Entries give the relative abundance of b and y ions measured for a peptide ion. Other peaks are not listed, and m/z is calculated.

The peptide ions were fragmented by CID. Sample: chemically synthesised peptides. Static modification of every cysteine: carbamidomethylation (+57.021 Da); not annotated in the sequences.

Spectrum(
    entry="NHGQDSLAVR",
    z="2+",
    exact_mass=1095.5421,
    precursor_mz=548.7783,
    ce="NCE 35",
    data=[(175.119,0.03,"y(1)+"),(252.109,0.40,"b(2)+"),(274.187,0.05,"y(2)+"),(309.131,0.05,"b(3)+"),(320.128,0.01,"b(6)++"),(345.224,0.05,"y(3)+"),(376.670,0.01,"b(7)++"),(412.188,0.01,"b(8)++"),(423.227,0.01,"y(8)++"),(437.189,0.04,"b(4)+"),(458.309,0.02,"y(4)+"),(491.757,0.53,"y(9)++"),(545.341,0.04,"y(5)+"),(552.216,0.01,"b(5)+"),(639.248,0.02,"b(6)+"),(660.367,0.12,"y(6)+"),(752.332,0.03,"b(7)+"),(788.426,0.20,"y(7)+"),(823.369,0.05,"b(8)+"),(845.448,1.00,"y(8)+"),(922.438,0.05,"b(9)+"),(982.506,0.02,"y(9)+")]
)

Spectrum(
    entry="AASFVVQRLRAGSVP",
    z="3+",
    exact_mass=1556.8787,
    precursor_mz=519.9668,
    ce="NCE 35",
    data=[(215.139,0.01,"y(2)+"),(230.114,0.01,"b(3)+"),(302.171,0.01,"y(3)+"),(350.211,0.01,"y(7)++"),(359.193,0.02,"y(4)+"),(377.182,0.01,"b(4)+"),(428.262,0.01,"y(8)++"),(430.230,0.01,"y(5)+"),(430.243,0.01,"b(8)++"),(476.250,0.04,"b(5)+"),(492.291,0.03,"y(9)++"),(541.825,0.04,"y(10)++"),(564.835,0.01,"b(10)++"),(575.319,0.01,"b(6)+"),(586.331,0.01,"y(6)+"),(591.359,0.07,"y(11)++"),(600.354,0.01,"b(11)++"),(628.865,0.01,"b(12)++"),(664.893,0.03,"y(12)++"),(672.381,0.03,"b(13)++"),(699.415,0.01,"y(7)+"),(703.377,0.01,"b(7)+"),(708.410,0.10,"y(13)++"),(721.915,1.00,"b(14)++"),(743.928,0.01,"y(14)++"),(855.516,0.01,"y(8)+"),(859.478,0.01,"b(8)+"),(983.574,0.01,"y(9)+"),(1328.780,0.01,"y(12)+")]
)

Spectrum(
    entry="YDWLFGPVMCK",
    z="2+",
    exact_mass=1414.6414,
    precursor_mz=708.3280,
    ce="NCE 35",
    data=[(279.098,0.04,"b(2)+"),(307.143,0.10,"y(2)+"),(317.656,0.02,"y(5)++"),(346.167,0.01,"y(6)++"),(438.184,0.49,"y(3)+"),(465.177,0.22,"b(3)+"),(476.243,0.03,"y(8)++"),(537.252,0.02,"y(4)+"),(569.283,0.28,"y(9)++"),(578.261,0.36,"b(4)+"),(626.796,0.10,"y(10)++"),(634.305,0.31,"y(5)+"),(691.327,1.00,"y(6)+"),(725.329,0.30,"b(5)+"),(782.351,0.17,"b(6)+"),(838.395,0.77,"y(7)+"),(879.404,0.02,"b(7)+"),(951.479,0.20,"y(8)+"),(978.472,0.11,"b(8)+"),(1109.512,0.09,"b(9)+"),(1137.558,0.16,"y(9)+"),(1252.585,0.01,"y(10)+"),(1269.543,0.09,"b(10)+")]
)

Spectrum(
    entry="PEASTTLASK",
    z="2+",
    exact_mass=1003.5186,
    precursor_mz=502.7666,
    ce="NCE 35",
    data=[(147.113,0.01,"y(1)+"),(227.103,0.33,"b(2)+"),(234.145,0.04,"y(2)+"),(260.160,0.02,"y(5)++"),(298.140,0.12,"b(3)+"),(305.182,0.05,"y(3)+"),(354.200,0.01,"y(7)++"),(385.172,0.03,"b(4)+"),(389.719,0.01,"y(8)++"),(418.266,0.03,"y(4)+"),(454.240,0.01,"y(9)++"),(486.219,0.01,"b(5)+"),(519.314,0.05,"y(5)+"),(587.267,0.01,"b(6)+"),(620.361,0.10,"y(6)+"),(700.351,0.01,"b(7)+"),(707.393,0.25,"y(7)+"),(771.388,0.01,"b(8)+"),(778.430,1.00,"y(8)+"),(858.420,0.01,"b(9)+"),(907.473,0.22,"y(9)+")]
)

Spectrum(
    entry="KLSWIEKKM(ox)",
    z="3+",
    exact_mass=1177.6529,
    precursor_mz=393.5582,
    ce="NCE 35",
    data=[(165.113,0.01,"b(3)++"),(166.053,0.30,"y(1)+"),(211.625,0.18,"y(3)++"),(242.186,0.03,"b(2)+"),(258.152,0.03,"b(4)++"),(276.147,0.02,"y(4)++"),(294.148,0.10,"y(2)+"),(329.218,0.11,"b(3)+"),(332.689,0.09,"y(5)++"),(379.216,0.12,"b(6)++"),(422.243,0.08,"y(3)+"),(425.728,0.07,"y(6)++"),(443.263,0.02,"b(7)++"),(469.244,0.73,"y(7)++"),(507.311,0.28,"b(8)++"),(515.298,0.32,"b(4)+"),(525.786,1.00,"y(8)++"),(551.286,0.28,"y(4)+"),(628.382,0.02,"b(5)+"),(664.370,0.04,"y(5)+"),(757.424,0.02,"b(6)+"),(850.449,0.01,"y(6)+"),(885.519,0.02,"b(7)+")]
)

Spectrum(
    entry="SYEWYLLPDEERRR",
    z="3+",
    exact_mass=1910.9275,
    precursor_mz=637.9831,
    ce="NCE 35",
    data=[(244.164,0.01,"y(3)++"),(251.103,0.09,"b(2)+"),(308.686,0.01,"y(4)++"),(331.220,0.01,"y(2)+"),(373.207,0.04,"y(5)++"),(380.145,0.09,"b(3)+"),(430.720,0.01,"y(6)++"),(479.247,0.37,"y(7)++"),(487.321,0.01,"y(3)+"),(535.789,0.25,"y(8)++"),(566.225,0.07,"b(4)+"),(592.331,0.35,"y(9)++"),(616.364,0.01,"y(4)+"),(673.862,0.87,"y(10)++"),(729.288,0.05,"b(5)+"),(745.406,0.01,"y(5)+"),(766.902,1.00,"y(11)++"),(791.365,0.01,"b(12)++"),(831.423,0.83,"y(12)++"),(842.372,0.04,"b(6)+"),(860.433,0.01,"y(6)+"),(869.415,0.01,"b(13)++"),(912.955,0.01,"y(13)++"),(955.456,0.03,"b(7)+"),(957.486,0.01,"y(7)+"),(1052.509,0.01,"b(8)+"),(1167.536,0.01,"b(9)+"),(1296.578,0.01,"b(10)+"),(1425.621,0.01,"b(11)+")]
)

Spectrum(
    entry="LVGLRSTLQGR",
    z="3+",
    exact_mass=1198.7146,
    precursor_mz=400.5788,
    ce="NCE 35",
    data=[(116.574,0.01,"y(2)++"),(175.119,0.01,"y(1)+"),(180.603,0.01,"y(3)++"),(213.160,1.00,"b(2)+"),(232.140,0.02,"y(2)+"),(237.145,0.01,"y(4)++"),(270.181,0.03,"b(3)+"),(270.187,0.03,"b(5)++"),(313.703,0.01,"b(6)++"),(331.185,0.01,"y(6)++"),(360.199,0.11,"y(3)+"),(364.227,0.04,"b(7)++"),(383.265,0.03,"b(4)+"),(409.236,0.08,"y(7)++"),(420.769,0.07,"b(8)++"),(465.778,0.06,"y(8)++"),(473.283,0.05,"y(4)+"),(484.798,0.03,"b(9)++"),(513.309,0.01,"b(10)++"),(539.366,0.02,"b(5)+"),(543.823,0.83,"y(10)++"),(574.331,0.01,"y(5)+"),(626.398,0.01,"b(6)+"),(661.363,0.01,"y(6)+"),(727.446,0.01,"b(7)+"),(840.530,0.01,"b(8)+")]
)

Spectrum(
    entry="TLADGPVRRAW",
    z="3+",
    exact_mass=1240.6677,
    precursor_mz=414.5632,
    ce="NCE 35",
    data=[(205.097,0.01,"y(1)+"),(215.139,0.40,"b(2)+"),(216.621,0.05,"y(3)++"),(276.134,0.01,"y(2)+"),(286.176,0.04,"b(3)+"),(294.672,0.01,"y(4)++"),(344.206,0.01,"y(5)++"),(392.732,0.02,"y(6)++"),(401.203,0.03,"b(4)+"),(405.727,0.01,"b(8)++"),(432.235,0.01,"y(3)+"),(483.778,0.01,"b(9)++"),(514.275,1.00,"y(9)++"),(519.296,0.02,"b(10)++"),(555.277,0.01,"b(6)+"),(570.817,0.21,"y(10)++"),(588.336,0.01,"y(4)+"),(654.346,0.01,"b(7)+"),(687.405,0.01,"y(5)+"),(841.479,0.01,"y(7)+")]
)